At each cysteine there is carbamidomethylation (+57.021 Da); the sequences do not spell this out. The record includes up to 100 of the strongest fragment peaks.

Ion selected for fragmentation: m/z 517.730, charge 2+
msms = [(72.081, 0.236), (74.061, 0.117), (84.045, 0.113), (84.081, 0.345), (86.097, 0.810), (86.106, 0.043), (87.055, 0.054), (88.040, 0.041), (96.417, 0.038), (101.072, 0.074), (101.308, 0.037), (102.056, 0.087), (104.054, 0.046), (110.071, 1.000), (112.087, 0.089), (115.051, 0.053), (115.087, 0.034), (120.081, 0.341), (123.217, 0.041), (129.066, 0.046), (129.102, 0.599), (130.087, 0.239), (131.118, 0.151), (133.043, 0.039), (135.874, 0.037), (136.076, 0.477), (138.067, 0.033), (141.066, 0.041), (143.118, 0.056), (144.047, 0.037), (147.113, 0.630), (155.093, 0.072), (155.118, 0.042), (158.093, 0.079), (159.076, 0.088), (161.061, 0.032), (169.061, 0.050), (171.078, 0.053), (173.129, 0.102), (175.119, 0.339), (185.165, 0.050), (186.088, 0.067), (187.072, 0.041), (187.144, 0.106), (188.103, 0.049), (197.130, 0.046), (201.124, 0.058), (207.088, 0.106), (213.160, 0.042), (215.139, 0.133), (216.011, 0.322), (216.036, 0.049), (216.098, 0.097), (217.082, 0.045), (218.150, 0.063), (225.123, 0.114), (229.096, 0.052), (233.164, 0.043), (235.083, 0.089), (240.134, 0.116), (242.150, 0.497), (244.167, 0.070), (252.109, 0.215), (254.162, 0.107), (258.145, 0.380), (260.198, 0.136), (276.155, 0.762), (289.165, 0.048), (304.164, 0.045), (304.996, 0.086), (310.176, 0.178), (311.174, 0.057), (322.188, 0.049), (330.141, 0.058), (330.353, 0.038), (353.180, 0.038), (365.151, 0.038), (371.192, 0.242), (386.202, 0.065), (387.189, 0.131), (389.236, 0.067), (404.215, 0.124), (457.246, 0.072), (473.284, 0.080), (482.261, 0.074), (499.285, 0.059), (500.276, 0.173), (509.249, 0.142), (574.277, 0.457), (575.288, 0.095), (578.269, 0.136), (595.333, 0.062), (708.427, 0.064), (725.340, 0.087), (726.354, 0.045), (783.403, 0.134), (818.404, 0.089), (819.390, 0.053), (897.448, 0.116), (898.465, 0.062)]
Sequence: TGGNMPGMNR (prob. 75%)
Assigned peaks:
- a1, 74.061
- imm N, 87.055
- imm M, 104.054
- imm R-NH3, 112.087
- b2-H2O, 141.066
- y1-NH3, 158.093
- b2, 159.076
- y1, 175.119
- a3, 188.103
- b3, 216.098
- y2, 289.165
- b4, 330.141
- y5, 574.277

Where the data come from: Digest: trypsin. The spectra come from Q Exactive HF-X, and fragmentation was by HCD.